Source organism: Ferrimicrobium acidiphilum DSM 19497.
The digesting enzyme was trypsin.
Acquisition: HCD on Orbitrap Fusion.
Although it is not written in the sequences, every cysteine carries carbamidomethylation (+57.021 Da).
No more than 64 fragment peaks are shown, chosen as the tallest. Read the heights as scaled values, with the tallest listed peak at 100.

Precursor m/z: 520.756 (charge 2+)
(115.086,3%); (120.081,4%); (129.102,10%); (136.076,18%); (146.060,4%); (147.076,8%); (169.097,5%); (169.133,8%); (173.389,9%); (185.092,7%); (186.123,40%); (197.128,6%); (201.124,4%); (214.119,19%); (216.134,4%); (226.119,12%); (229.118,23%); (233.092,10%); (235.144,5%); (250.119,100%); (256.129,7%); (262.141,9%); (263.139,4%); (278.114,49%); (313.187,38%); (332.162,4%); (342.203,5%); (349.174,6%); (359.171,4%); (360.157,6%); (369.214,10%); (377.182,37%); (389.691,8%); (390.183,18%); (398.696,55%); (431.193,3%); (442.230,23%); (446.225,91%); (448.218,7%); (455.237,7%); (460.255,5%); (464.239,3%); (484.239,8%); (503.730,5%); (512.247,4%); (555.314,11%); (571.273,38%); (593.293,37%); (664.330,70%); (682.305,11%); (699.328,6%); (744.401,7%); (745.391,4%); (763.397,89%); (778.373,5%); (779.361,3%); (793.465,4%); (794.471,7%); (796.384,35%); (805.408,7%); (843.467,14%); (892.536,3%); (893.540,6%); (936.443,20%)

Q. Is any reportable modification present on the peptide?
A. Modifications to report: none.

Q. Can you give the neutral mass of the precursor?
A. In daltons, 1039.497, from (m/z − 1.00728) × 2.

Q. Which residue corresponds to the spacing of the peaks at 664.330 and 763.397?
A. The residue matching the gap of 99.067 is valine (V), residue mass 99.068.

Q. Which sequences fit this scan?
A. NYVAFPSKD (very high)

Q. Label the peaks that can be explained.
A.
| m/z | ion |
|---|---|
| 120.081 | imm. F |
| 136.076 | imm. Y |
| 185.092 | int PS |
| 216.134 | int SK |
| 235.144 | int YV-CO |
| 250.119 | a(2) |
| 262.141 | y(2) |
| 263.139 | int YV |
| 278.114 | b(2) |
| 313.187 | int PSK |
| 332.162 | int FPS |
| 349.174 | y(3) |
| 359.171 | b(3)-H2O |
| 360.157 | b(3)-NH3 |
| 377.182 | b(3) |
| 431.193 | b(4)-NH3 |
| 446.225 | y(4) |
| 448.218 | b(4) |
| 460.255 | int FPSK |
| 512.247 | prec-NH3²⁺ |
| 593.293 | y(5) |
| 664.330 | y(6) |
| 745.391 | y(7)-H2O |
| 763.397 | y(7) |

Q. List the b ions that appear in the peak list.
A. b2, b3 and b4.

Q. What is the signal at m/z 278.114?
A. Ion: b(2). m/z: 278.114. Corresponds to the first 2 residues (NY), charge 1+.

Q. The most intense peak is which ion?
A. What appears at m/z 250.119 is a(2), namely the first 2 residues (NY), charge 1+, minus CO.

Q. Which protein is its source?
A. Uncharacterized protein (FEAC_18960, A0A0D8FVY4), residues 143 to 151.